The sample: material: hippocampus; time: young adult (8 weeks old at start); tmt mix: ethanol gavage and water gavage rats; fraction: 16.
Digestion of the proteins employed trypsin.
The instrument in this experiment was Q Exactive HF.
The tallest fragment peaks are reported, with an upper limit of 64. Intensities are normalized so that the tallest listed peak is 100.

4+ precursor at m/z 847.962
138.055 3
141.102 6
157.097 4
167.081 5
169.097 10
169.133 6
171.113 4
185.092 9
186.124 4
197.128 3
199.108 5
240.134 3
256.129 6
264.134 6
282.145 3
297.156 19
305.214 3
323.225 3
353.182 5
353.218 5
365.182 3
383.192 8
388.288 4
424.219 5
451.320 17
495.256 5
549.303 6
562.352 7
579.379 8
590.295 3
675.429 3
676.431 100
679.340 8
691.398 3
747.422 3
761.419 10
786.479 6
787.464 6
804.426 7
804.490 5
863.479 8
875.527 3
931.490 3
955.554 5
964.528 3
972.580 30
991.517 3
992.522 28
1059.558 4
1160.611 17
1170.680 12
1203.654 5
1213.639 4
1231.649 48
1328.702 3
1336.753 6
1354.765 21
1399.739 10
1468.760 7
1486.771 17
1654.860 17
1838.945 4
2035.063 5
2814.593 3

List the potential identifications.
TAEEK(+304.21)EPAAPASPAPSPVPSPTPAQPQK(+304.21), probability 0.99

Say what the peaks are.
676.43 → y3
1231.65 → b9
972.58 → y6
992.52 → b6
1354.77 → y10
297.16 → int(PAQ)
1486.77 → b12
1160.61 → b8
451.32 → y1
1654.86 → b14
1170.68 → y8
169.10 → int(PA)
1399.74 → b11
185.09 → int(SP)
383.19 → int(PSPT)
863.48 → b5
579.38 → y2
562.35 → y2-NH3
1468.76 → b12-H2O
786.48 → y4-H2O
169.13 → int(PV-CO)
787.46 → y4-NH3
1336.75 → y10-H2O
264.13 → int(PSP-H2O)
256.13 → int(PAS)
549.30 → int(PAPSPV)
141.10 → int(PA-CO)
1203.65 → a9
2035.06 → b18
353.18 → int(PASP)
955.55 → y6-NH3
424.22 → int(PASPA)
167.08 → int(SP-H2O)
804.49 → y4
199.11 → int(PT)
495.26 → int(PTPAQ)
1213.64 → b9-H2O
157.10 → int(SP-CO)
1838.95 → b16
171.11 → int(PT-CO)
240.13 → int(PAA)
197.13 → int(PV)
282.15 → int(PSP)
964.53 → a6
691.40 → int(EEK(+304.21))
875.53 → y5
305.21 → whole tag
1328.70 → b10

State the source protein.
MAP7 domain-containing protein 1 (Map7d1, A0A8I5ZM56), residues 533 to 560.